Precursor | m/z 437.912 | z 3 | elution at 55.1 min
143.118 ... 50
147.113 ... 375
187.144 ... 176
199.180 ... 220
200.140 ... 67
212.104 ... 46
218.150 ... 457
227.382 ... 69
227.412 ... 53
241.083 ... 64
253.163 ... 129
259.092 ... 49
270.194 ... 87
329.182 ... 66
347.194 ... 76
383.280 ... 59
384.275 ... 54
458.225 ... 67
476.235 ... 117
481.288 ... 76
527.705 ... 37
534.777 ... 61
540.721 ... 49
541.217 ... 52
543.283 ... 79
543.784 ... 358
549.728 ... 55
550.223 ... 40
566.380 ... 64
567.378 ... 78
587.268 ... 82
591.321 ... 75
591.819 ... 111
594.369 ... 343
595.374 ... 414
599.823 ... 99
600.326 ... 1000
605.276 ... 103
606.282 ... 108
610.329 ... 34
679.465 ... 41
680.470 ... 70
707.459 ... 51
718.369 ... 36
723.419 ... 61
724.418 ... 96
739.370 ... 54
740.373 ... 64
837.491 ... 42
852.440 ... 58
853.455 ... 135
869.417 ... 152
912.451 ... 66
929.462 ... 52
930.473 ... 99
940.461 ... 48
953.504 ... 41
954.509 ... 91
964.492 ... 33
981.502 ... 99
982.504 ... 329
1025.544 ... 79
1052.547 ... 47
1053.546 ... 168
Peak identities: 147.11 -> y_1 | 218.15 -> y_2 | 347.19 -> y_3 | 476.24 -> y_4 | 605.28 -> y_5 | 718.37 -> y_6 | 929.46 -> y_8 | 543.28 -> y_9²⁺ | 599.82 -> y_10²⁺ | 383.28 -> b_3 | 594.37 -> b_5 | 707.46 -> b_6 | 200.14 -> y_2-H2O | 329.18 -> y_3-H2O | 458.23 -> y_4-H2O | 587.27 -> y_5-H2O | 534.78 -> y_9-NH3²⁺ | 591.32 -> y_10-NH3²⁺ | 199.18 -> a_2 | 566.38 -> a_5 | 679.47 -> a_6 | 481.29 -> int. IRPN
Best hit: IIRPNIEEEAK, probability 0.99
PTMs: none
Calculated monoisotopic mass: 1310.7194 Da
Cleavages seen: 9 of 10
Source protein: Small ribosomal subunit protein bS6 (rpsF, Q04JK8)
Organism: Streptococcus pneumoniae
Neutral mass: 1310.714 Da
Termini: one end was not made by the enzyme
Residues whose order the peaks leave open: P4-N5

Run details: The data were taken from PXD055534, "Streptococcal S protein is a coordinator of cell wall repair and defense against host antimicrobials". The sample was prepared from Streptococcus pneumoniae D39. Cells grown in C+Y to OD600 0.2, detergent lysis and sonication, GFP-Trap pull-down; on-bead miST digestion (deoxycholate, chloroacetamide, Trypsin/LysC), SCX desalting; LC-MS/MS on Orbitrap Exploris 480. Recorded for this sample: strain: D39; material: cell lysate; medium: C+Y medium; time: exponential phase (OD600 0.2); extract: GFP-Trap pull-down. The peptides come from proteins digested with trypsin. The instrument used was Orbitrap Exploris 480.